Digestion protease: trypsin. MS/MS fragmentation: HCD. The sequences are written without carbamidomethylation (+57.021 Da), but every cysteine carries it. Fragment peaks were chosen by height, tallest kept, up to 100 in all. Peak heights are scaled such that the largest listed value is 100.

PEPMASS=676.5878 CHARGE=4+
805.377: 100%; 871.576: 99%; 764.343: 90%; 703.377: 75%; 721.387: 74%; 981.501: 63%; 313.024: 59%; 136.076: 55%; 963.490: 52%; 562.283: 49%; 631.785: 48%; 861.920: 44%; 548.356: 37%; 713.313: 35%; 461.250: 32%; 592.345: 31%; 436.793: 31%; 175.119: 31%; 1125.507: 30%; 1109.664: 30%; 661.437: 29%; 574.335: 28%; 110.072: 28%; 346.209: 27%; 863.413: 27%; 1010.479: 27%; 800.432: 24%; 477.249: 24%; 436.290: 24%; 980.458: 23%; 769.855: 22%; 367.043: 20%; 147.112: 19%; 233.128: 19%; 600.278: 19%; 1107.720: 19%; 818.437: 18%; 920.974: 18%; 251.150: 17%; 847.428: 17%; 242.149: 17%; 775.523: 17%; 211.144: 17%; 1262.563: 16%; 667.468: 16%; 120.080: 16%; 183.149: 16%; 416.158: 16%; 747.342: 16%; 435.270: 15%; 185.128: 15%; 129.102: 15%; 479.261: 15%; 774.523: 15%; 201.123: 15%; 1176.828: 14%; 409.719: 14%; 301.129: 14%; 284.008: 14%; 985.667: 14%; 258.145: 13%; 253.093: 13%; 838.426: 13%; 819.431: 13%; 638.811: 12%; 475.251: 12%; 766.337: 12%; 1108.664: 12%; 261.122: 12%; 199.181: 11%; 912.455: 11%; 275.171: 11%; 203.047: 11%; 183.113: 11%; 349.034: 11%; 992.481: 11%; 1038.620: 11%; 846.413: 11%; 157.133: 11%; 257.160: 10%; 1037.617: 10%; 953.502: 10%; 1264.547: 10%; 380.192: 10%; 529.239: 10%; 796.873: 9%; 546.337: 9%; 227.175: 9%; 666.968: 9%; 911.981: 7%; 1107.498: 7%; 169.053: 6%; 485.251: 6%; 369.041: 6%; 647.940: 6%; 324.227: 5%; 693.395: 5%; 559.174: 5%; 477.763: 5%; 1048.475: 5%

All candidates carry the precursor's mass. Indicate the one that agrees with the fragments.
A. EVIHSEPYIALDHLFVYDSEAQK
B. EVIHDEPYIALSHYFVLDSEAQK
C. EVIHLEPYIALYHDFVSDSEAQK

Choice C, EVIHLEPYIALYHDFVSDSEAQK. The number of matched b and y ions is 6 for A, 6 for B and 23 for C.

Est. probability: 0.99
Assignments: 110.072 Imm-H | 120.080 Imm-F | 129.102 y1-H2O | 136.076 Imm-Y | 147.112 y1 | 157.133 int. IA-CO | 185.128 int. IA | 201.123 a2 | 233.128 int. PY-CO | 251.150 int. IH | 253.093 int. HD | 257.160 y2-H2O | 258.145 y2-NH3 | 261.122 int. PY | 275.171 y2 | 301.129 int. YH | 346.209 y3 | 380.192 int. HLE | 409.719 b7^2 | 416.158 int. YHD | 461.250 b4-H2O | 475.251 y4 | 477.249 int. HLEP | 479.261 b4 | 485.251 int. ALYH | 529.239 int. LYHD | 562.283 y5 | 574.335 b5-H2O | 592.345 b5 | 631.785 y11^2 | 693.395 a6 | 703.377 b6-H2O | 713.313 y12^2 | 721.387 b6 | 764.343 y7 | 769.855 y13^2 | 800.432 b7-H2O | 805.377 y14^2 | 818.437 b7 | 838.426 b14-H2O^2 | 847.428 b14^2 | 861.920 y15^2 | 863.413 y8 | 920.974 b15^2 | 953.502 a8 | 963.490 b8-H2O | 981.501 b8 | 1010.479 y9 | 1107.498 y10-H2O | 1125.507 y10 | 1262.563 y11